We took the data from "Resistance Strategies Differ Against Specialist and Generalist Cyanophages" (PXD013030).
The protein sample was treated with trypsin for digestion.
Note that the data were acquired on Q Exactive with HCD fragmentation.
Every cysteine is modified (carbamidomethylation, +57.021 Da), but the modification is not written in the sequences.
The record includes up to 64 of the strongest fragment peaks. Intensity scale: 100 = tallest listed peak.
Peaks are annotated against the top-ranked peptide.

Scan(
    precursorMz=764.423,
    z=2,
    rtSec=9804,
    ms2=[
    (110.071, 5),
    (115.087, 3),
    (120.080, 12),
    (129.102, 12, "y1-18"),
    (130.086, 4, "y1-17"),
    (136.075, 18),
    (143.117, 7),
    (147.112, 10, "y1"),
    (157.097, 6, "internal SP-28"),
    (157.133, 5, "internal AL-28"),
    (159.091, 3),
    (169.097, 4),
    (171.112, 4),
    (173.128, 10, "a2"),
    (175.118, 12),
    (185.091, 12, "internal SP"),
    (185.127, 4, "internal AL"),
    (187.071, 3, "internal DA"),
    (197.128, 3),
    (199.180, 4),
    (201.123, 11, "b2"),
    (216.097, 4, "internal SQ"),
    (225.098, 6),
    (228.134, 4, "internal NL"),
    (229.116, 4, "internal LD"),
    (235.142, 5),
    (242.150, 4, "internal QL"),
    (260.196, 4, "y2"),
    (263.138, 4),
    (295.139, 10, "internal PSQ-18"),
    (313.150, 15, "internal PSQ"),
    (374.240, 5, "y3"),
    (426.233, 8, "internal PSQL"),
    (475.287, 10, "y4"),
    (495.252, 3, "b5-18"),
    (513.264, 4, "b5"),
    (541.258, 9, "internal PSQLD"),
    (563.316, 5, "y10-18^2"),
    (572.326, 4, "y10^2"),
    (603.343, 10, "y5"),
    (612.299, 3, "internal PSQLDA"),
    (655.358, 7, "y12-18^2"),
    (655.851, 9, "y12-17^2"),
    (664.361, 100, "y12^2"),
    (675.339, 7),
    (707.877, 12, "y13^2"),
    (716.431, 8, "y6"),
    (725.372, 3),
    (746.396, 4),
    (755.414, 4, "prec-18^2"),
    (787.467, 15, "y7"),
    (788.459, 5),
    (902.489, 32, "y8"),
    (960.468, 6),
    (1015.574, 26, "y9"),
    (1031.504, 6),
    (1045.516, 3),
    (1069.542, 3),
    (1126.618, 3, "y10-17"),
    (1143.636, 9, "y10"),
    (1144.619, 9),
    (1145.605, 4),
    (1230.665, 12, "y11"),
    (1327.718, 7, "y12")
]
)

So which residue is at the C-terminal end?
Lysine, symbol K.

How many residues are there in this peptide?
It contains 14 residues.

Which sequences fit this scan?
{"LSPSQLDALQTNLK": 0.99}

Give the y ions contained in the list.
y1, y2, y3, y4, y5, y6, y7, y8, y9, y10, y11, y12 and y13.

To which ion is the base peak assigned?
The peak at m/z 664.361 is the ion y12^2, which here means the last 12 residues (PSQLDALQTNLK), charge 2+.

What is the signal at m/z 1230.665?
mz=1230.665; ion=y11; description=the last 11 residues (SQLDALQTNLK), charge 1+

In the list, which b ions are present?
b2 and b5.